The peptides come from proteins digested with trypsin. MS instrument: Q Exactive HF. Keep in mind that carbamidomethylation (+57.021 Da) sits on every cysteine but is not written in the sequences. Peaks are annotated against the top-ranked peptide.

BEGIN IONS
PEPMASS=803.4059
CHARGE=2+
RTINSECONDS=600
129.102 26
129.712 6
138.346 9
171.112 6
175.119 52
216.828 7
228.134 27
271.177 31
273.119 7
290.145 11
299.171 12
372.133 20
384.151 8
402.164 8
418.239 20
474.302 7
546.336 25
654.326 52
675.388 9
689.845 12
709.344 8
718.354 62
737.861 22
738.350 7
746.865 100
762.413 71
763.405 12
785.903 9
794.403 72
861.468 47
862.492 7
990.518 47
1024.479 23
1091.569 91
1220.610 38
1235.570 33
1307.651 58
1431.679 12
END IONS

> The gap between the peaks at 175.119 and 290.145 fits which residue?
The gap amounts to 115.026; the matching residue is aspartate (D) at residue mass 115.027.

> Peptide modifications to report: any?
Modifications to report: none.

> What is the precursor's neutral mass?
Using (m/z − 1.00728) × 2, the mass is 1604.797 Da.

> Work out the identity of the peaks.
175.119 y1
290.145 y2
418.239 y3
546.336 y4
675.388 y5
762.413 y6
861.468 y7
990.518 y8
1091.569 y9
1220.610 y10
1307.651 y11
654.326 y11 2+
689.845 y12 2+
718.354 y13 2+
746.865 y14 2+
171.112 b2
228.134 b3
299.171 b4
1431.679 b14
273.119 y2-NH3
709.344 y13-H2O 2+
737.861 y14-H2O 2+
738.350 y14-NH3 2+
271.177 a4
794.403 prec-H2O 2+

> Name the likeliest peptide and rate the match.
IGGASETEVSEKKDR (confidence 99%)

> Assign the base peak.
mz=746.865; ion=y14 2+; description=the last 14 residues (GGASETEVSEKKDR), charge 2+

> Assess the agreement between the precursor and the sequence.
The m/z calculates to 803.4076, so the error is -2.1 ppm.